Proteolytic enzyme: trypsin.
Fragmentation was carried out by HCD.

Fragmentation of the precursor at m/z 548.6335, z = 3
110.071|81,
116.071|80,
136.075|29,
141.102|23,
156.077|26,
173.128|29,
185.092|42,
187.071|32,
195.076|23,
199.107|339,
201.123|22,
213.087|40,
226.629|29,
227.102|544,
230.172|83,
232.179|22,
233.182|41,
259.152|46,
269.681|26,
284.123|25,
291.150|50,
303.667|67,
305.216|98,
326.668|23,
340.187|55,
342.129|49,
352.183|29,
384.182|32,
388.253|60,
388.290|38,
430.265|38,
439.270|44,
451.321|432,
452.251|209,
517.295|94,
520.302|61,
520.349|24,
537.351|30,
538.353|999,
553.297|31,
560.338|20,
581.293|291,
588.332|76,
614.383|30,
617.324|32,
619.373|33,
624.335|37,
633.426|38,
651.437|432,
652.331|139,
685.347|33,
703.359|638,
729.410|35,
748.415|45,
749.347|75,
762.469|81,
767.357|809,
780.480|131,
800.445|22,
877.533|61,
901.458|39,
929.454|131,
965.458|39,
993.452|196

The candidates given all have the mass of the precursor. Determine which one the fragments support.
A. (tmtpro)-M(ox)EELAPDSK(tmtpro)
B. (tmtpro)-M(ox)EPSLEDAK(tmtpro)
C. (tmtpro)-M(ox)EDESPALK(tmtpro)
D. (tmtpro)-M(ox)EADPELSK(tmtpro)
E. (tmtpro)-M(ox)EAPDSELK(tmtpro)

D

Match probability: 99%
Annotation: 173.13 [int(LS-CO)] | 185.09 [int(DP-CO)] | 187.07 [int(AD)] | 199.11 [int(PE-CO)] | 201.12 [int(LS)] | 213.09 [int(DP)] | 227.10 [int(PE)] | 269.68 [y2++] | 284.12 [int(ADP)] | 305.22 [tag ion] | 340.19 [int(PEL)] | 342.13 [int(DPE)] | 430.27 [y5-H2O++] | 439.27 [y5++] | 451.32 [y1+] | 452.25 [b1+] | 517.30 [b2-CH4SO+] | 538.35 [y2+] | 553.30 [a2+] | 581.29 [b2+] | 588.33 [b3-CH4SO+] | 624.34 [a3+] | 633.43 [y3-H2O+] | 651.44 [y3+] | 652.33 [b3+] | 703.36 [b4-CH4SO+] | 749.35 [b4-H2O+] | 762.47 [y4-H2O+] | 767.36 [b4+] | 780.48 [y4+] | 877.53 [y5+] | 929.45 [b6-CH4SO+] | 965.46 [a6+] | 993.45 [b6+]